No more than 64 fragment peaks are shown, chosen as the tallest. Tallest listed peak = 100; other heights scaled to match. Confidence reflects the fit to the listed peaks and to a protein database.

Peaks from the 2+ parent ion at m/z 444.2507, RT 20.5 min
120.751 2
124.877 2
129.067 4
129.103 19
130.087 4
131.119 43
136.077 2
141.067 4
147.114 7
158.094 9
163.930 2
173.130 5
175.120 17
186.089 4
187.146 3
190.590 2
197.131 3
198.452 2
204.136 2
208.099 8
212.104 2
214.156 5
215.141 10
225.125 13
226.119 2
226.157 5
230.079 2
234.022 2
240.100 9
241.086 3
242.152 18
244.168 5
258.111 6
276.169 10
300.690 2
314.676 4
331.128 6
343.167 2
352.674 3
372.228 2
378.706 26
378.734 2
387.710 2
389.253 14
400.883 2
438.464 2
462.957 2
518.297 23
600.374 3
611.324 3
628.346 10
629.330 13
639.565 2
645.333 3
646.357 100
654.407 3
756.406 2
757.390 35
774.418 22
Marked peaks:
y1-NH3	158.094
y1	175.120
internal LT-CO	187.146
internal LT-H2O	197.131
a2	214.156
internal LT	215.141
b2-NH3	225.125
internal QE-H2O	240.100
b2	242.152
internal QE	258.111
y2	276.169
y5-H2O²⁺	314.676
y3-NH3	372.228
y6-H2O²⁺	378.706
y6²⁺	387.710
y3	389.253
y4	518.297
y5-H2O	628.346
y5-NH3	629.330
y5	646.357
y6-H2O	756.406
y6-NH3	757.390
y6	774.418
Hits:
1. LQQELTR (prob. 99%)
Formula: C37H66N12O13; Calculated mass: 886.4872 Da; Error: -0.4 ppm; Intensity explained: 68%; Protein: Rho-associated protein kinase let-502 (LOC113493196, A0A7E5VF05); Position in protein: 1027-1033; Species: Trichoplusia ni; Stretches of unproven order: none

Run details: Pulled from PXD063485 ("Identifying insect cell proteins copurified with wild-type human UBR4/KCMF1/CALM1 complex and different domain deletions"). Species of origin: Trichoplusia ni. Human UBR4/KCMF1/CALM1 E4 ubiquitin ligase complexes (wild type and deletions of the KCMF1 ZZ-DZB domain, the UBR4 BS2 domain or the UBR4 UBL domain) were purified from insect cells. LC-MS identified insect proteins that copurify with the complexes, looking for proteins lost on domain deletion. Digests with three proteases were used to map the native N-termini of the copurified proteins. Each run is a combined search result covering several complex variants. Sample details: strain: High Five cells; material: purified recombinant human UBR4/KCMF1/CALM1 complex with copurified insect proteins; extract: HisTrap affinity and size-exclusion purification. Cleavage enzyme: trypsin. MS/MS on Orbitrap Exploris 480, fragmentation by HCD.